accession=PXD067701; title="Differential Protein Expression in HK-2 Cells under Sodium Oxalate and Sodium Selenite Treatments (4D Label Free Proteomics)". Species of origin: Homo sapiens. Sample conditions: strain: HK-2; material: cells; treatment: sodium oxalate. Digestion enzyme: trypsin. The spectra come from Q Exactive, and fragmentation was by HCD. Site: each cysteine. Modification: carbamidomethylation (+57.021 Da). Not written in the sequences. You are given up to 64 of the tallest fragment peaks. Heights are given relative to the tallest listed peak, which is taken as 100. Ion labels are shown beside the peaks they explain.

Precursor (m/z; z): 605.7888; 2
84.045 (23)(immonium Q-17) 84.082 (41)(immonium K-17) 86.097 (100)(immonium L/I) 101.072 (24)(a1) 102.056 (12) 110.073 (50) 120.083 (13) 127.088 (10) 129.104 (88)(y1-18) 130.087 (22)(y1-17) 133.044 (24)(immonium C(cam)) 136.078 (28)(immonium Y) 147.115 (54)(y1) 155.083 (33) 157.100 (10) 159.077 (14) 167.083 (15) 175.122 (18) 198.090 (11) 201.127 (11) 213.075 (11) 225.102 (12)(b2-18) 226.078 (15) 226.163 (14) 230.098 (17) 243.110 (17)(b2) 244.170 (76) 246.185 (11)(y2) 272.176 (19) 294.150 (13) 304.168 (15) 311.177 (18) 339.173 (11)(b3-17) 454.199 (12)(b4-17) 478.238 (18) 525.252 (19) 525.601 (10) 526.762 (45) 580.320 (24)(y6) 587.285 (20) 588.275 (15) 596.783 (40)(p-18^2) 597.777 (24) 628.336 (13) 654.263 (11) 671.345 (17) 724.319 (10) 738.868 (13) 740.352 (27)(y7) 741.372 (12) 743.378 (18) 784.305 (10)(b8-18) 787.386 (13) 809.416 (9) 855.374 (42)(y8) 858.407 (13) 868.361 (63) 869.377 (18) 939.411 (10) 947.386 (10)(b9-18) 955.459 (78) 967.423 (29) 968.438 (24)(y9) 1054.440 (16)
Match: QNIDCGGGYVK
Estimated probability: 99%
Competing matches: -
Molecular formula: C50H79N15O18S; Theoretical neutral mass: 1209.5448 Da; Error: +15.0 ppm; Bond coverage: 6 of 10; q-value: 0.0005; Cleavage: one end was not made by the enzyme; Residues the ladder does not order: Q1-N2, G6-Y9